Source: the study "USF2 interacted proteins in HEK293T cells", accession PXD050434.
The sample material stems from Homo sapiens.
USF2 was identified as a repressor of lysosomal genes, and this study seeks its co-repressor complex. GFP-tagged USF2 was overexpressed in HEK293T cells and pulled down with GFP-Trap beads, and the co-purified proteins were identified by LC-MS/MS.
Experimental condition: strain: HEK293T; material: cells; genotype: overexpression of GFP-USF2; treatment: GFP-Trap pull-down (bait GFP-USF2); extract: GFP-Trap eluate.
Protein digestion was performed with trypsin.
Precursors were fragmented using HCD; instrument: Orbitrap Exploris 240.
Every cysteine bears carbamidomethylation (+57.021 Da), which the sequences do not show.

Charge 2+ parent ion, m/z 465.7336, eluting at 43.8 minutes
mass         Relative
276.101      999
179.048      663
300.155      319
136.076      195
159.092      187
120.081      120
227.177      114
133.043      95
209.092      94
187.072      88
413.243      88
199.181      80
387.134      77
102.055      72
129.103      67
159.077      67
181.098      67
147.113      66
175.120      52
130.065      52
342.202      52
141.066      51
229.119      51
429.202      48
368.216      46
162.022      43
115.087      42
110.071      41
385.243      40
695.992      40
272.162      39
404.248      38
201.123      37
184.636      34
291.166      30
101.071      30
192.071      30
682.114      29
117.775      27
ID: ADLLLEPC, almost certain
Modifications: only the fixed ones
Calculated mass: 929.4528 Da
Error: -0.2 ppm
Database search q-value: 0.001
Protein: Myosin-14 (MYH14, Q7Z406)
Position in protein: 317-324
Organism: Homo sapiens
Precursor neutral mass: 929.453 Da
Explained peaks: 102.055 imm. E, 133.043 imm. C(cam), 159.077 a2, 179.048 y1, 187.072 b2, 199.181 int(LL-CO), 201.123 int(DL-CO), 227.177 int(LL), 229.119 int(DL), 272.162 a3, 276.101 y2, 300.155 b3, 342.202 int(DLL), 385.243 a4, 387.134 y3-H2O, 413.243 b4